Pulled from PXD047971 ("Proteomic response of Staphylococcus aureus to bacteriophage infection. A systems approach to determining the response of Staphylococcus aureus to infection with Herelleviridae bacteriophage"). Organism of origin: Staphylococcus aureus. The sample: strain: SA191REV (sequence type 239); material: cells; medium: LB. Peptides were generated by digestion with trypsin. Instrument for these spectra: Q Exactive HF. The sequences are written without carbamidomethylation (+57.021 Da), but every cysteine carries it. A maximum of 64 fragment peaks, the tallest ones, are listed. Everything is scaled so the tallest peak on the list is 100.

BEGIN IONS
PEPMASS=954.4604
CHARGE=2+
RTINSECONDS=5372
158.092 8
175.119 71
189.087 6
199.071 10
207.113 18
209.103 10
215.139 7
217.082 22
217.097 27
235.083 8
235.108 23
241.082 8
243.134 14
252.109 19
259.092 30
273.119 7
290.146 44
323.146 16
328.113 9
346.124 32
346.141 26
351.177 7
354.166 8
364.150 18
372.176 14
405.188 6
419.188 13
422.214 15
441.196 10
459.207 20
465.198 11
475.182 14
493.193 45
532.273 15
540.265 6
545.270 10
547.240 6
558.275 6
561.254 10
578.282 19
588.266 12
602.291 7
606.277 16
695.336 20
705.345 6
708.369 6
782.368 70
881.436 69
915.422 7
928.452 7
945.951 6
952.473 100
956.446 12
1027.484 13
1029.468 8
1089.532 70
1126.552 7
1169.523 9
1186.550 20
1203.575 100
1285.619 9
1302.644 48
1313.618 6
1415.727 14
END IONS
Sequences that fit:
  FSEELVNHAVSYLEDR | 0.99
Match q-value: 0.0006 | Source protein: Type II NADH:quinone oxidoreductase (SAV0941, Q99VE0) | Protein positions: 210-225 | Taxon: Staphylococcus aureus | Observed mass: 1906.906 Da | Stretches of unproven order: F1-S2
Marked peaks:
  158.092 y_1-NH3+
  175.119 y_1+
  189.087 int(SE-CO)
  199.071 int(SE-H2O)
  207.113 a_2+
  209.103 int(HA)
  215.139 int(EL-CO)
  217.082 int(SE)
  217.097 b_2-H2O+
  235.108 b_2+
  241.082 int(EE-H2O)
  243.134 int(EL)
  252.109 int(NH)
  259.092 int(EE)
  273.119 y_2-NH3+
  290.146 y_2+
  323.146 int(NHA)
  328.113 int(SEE-H2O)
  346.124 int(SEE)
  346.141 b_3-H2O+
  351.177 int(VNH)
  354.166 int(EEL-H2O)
  364.150 b_3+
  372.176 int(EEL)
  419.188 y_3+
  422.214 int(VNHA)
  459.207 int(SEEL)
  465.198 a_4+
  475.182 b_4-H2O+
  493.193 b_4+
  532.273 y_4+
  545.270 y_9++
  578.282 a_5+
  588.266 b_5-H2O+
  602.291 y_10++
  606.277 b_5+
  695.336 y_5+
  705.345 b_6+
  708.369 y_12++
  782.368 y_6+
  881.436 y_7+
  928.452 a_8+
  945.951 precursor-NH3++
  952.473 y_8+
  956.446 b_8+
  1027.484 b_9+
  1089.532 y_9+
  1126.552 b_10+
  1186.550 y_10-NH3+
  1203.575 y_10+
  1285.619 y_11-NH3+
  1302.644 y_11+
  1415.727 y_12+